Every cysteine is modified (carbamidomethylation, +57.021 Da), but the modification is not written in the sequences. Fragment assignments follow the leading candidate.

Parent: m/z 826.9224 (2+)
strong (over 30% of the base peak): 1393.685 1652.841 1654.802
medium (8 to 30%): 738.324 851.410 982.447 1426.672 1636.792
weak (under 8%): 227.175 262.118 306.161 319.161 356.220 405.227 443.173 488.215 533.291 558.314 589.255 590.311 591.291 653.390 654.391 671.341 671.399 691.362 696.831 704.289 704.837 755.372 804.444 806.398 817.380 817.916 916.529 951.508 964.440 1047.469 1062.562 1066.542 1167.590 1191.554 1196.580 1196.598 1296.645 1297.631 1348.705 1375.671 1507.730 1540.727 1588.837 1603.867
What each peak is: 306.161 y2+ +MR; 405.227 y3+ +V; 591.291 y5+ +GE; 738.324 y6+ +M[Oxidation]; 851.410 y7+ +L; 982.447 y8+ +M; 1196.580 y9+ +K[hydroxyisobutyryl]; 1297.631 y10+ +T; 1426.672 y11+ +E; 227.175 b2+ +II; 356.220 b3+ +E; 671.399 b5+ +TK[hydroxyisobutyryl]; 1062.562 b8+ +MLM[Oxidation]; 964.440 y8-H2O+; 704.837 y11-H2O++; 653.390 b5-H2O+; 817.916 prec-H2O++; 1652.841 prec+
Rank 1: IIETK[hydroxyisobutyryl]MLM[Oxidation]GEVMR
Confidence in the match: probable
Modifications: hydroxyisobutyrylation on K5 and oxidation on M8; Formula: C70H125N17O22S3; Calculated monoisotopic mass: 1651.8347 Da; Mass error: -2.7 ppm; Source protein: V-type proton ATPase subunit D (Atp6v1d, P57746); Residues: 51-63; Measured neutral mass: 1651.830 Da

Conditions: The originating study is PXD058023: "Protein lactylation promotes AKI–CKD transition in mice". This one is from Mus musculus. Conditions of this sample: material: kidney. Enzymatic digestion was performed using trypsin. Instrument: timsTOF Pro. The peak lists were processed by MaxQuant, which moves fragments of known charge to their 1+ m/z.